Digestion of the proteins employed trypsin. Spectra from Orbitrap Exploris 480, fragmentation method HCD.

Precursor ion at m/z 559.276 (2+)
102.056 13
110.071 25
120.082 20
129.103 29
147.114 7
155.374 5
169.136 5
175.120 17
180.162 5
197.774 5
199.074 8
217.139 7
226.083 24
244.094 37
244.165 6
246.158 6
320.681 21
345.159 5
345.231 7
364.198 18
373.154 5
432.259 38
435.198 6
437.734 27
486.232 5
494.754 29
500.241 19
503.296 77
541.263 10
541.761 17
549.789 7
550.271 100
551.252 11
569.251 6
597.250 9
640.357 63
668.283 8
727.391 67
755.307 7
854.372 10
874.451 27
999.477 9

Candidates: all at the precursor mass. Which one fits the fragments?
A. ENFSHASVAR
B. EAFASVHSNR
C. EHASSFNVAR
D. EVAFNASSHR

The answer is A. A count of matched b and y ions gives 13 for A, 2 for B, 4 for C and 2 for D.

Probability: 0.99
What each peak is: 102.056 is a1; 110.071 is imm. H; 120.082 is imm. F; 175.120 is y1; 226.083 is b2-H2O; 244.094 is b2; 246.158 is y2; 320.681 is y6^2+; 345.231 is y3; 364.198 is y7^2+; 373.154 is b3-H2O; 432.259 is y4; 437.734 is y8^2+; 494.754 is y9^2+; 503.296 is y5; 550.271 is prec-H2O^2+; 597.250 is b5-H2O; 640.357 is y6; 668.283 is b6-H2O; 727.391 is y7; 755.307 is b7-H2O; 874.451 is y8